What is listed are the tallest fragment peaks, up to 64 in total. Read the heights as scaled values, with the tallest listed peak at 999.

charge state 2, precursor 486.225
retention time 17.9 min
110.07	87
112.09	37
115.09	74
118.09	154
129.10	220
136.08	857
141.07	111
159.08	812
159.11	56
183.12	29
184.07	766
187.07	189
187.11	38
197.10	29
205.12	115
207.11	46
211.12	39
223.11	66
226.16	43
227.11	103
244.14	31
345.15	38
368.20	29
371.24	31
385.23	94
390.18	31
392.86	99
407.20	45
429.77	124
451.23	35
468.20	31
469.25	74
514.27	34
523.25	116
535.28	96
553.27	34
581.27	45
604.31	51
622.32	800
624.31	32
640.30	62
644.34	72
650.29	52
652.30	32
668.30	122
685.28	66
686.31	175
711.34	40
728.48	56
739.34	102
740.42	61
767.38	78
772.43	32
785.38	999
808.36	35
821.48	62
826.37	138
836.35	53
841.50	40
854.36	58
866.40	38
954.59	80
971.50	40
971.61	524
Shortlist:
  DAYSRSSSV: 99%
PTMs: none; Chemical formula: C39H62N12O17; Calculated monoisotopic mass: 970.4356 Da; Observed mass: 970.435 Da; Residues the ladder does not order: D1-A2, R5-S7
Annotated peaks: 785.38 y7; 136.08 immonium Y; 159.08 a2; 622.32 y6; 187.07 b2; 118.09 y1; 826.37 a8; 205.12 y2; 535.28 y5; 854.36 b8; 836.35 b8-H2O; 604.31 y6-H2O; 407.20 internal YSR; 187.11 y2-H2O; 112.09 immonium R-NH3; 244.14 internal SR

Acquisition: The sample is from Homo sapiens. Sample conditions: material: lung tumor tissue; clinical group: non-small cell lung carcinoma; extract: MHC class I immunoprecipitation (W6/32), eluted peptides. Enzyme field: none; sample not digested. Measured on orbitrap.